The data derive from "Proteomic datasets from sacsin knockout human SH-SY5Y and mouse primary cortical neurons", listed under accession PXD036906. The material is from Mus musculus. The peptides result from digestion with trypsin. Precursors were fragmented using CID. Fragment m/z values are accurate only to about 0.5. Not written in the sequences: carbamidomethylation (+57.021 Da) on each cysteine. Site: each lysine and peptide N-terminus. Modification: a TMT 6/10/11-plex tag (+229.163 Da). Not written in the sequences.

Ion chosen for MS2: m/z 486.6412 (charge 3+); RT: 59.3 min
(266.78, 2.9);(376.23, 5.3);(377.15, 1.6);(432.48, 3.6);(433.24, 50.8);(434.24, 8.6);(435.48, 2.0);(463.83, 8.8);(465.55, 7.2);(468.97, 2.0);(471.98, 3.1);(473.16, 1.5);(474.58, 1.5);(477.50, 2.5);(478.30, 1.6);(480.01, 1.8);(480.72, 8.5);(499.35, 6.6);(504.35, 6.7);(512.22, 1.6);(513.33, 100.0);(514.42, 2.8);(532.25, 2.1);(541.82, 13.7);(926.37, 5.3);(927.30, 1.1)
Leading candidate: LVVVGDGGVGK
Confidence: highly likely, 90%
Not ruled out: none in contention
Molecular formula: C60[13C]8H118N14[15N]2O18 | Calculated monoisotopic mass: 1456.9019 Da | Precursor error: -0.1 ppm | Intensity explained: 85% | Bond coverage: 3 of 10 | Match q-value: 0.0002 | Source protein: Ras-related protein M-Ras (Mras, O08989) | Location: 16-26 | Neutral mass: 1456.902 Da
Peak annotations: y1 +K 376.23; y2 +G 433.24; y3 +V 532.25; y3^2 266.78; b8 926.37; b8^2 463.83; b10^2 +VG 541.82; b9-H2O^2 504.35; a3 or b9^2 513.33; p-H2O^3 480.72; y1 13C 377.15; y2 13C 434.24; b8 13C 927.30